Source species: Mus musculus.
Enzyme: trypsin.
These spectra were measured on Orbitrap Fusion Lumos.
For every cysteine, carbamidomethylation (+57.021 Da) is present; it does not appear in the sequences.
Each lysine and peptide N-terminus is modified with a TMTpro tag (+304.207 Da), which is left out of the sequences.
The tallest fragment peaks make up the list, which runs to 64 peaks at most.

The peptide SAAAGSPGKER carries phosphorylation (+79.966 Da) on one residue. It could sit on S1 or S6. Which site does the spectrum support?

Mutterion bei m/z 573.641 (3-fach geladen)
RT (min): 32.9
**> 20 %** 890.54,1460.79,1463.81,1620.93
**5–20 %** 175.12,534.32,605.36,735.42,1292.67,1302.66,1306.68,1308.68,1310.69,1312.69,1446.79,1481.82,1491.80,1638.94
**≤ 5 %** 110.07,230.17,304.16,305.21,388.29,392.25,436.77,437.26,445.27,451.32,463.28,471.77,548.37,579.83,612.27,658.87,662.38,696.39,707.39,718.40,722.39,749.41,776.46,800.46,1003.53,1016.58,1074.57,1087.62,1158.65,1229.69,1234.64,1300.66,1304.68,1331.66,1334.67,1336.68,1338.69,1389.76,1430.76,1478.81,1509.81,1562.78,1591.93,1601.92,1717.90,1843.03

The modification is assigned to S6: SAAAGS(ph)PGKER. Ion(s) b2 at 463.28, b3 at 534.32 and b4 at 605.36: match for S6, no match for S1.

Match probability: 0.99
Interpreted peaks:
175.12 → y1
304.16 → y2
305.21 → intact tag
392.25 → b1
436.77 → y5-H2O 2+
437.26 → y5-NH3 2+
445.27 → b2-H2O
463.28 → b2
534.32 → b3
579.83 → y9-H3PO4 2+
605.36 → b4
662.38 → b5
776.46 → y4-NH3
890.54 → y5
1016.58 → y7-H3PO4
1087.62 → y8-H3PO4
1158.65 → y9-H3PO4
1229.69 → y10-H3PO4